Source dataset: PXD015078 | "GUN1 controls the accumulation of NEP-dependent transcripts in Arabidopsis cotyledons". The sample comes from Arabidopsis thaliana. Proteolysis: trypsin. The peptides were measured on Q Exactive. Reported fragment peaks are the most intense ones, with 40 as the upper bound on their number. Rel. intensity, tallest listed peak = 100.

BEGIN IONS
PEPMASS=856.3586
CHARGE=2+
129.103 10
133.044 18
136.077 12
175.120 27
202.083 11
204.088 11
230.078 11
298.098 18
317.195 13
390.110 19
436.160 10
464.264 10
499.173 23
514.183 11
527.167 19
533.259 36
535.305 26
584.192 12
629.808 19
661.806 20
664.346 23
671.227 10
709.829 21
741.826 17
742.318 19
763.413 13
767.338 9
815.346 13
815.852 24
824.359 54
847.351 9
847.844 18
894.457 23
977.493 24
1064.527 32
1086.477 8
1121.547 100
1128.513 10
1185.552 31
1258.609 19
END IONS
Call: NDC[+57.0215]HGSM[+15.9949]MVEAFAAR
Estimated confidence: 95%
Next best: none close
Monoisotopic mass: 1710.6912 Da; Backbone bonds with an ion: 12 of 14; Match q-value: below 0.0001; Species: Arabidopsis thaliana; Precursor neutral mass: 1710.703 Da; Order taken from the database: N1-D2
Ion assignments:
- 133.044: immonium C(cam)
- 175.120: y1+
- 202.083: a2+
- 230.078: b2+
- 317.195: y3+
- 390.110: b3+
- 464.264: y4+
- 499.173: a4+
- 527.167: b4+
- 535.305: y5+
- 584.192: b5+
- 629.808: y12-CH4SO++
- 661.806: y12++
- 664.346: y6+
- 671.227: b6+
- 741.826: y13++
- 763.413: y7+
- 824.359: p-CH4SO++
- 847.351: p-H2O++
- 847.844: p-NH3++
- 894.457: y8+
- 977.493: y9-CH4SO+
- 1064.527: y10-CH4SO+
- 1121.547: y11-CH4SO+
- 1128.513: y10+
- 1185.552: y11+
- 1258.609: y12-CH4SO+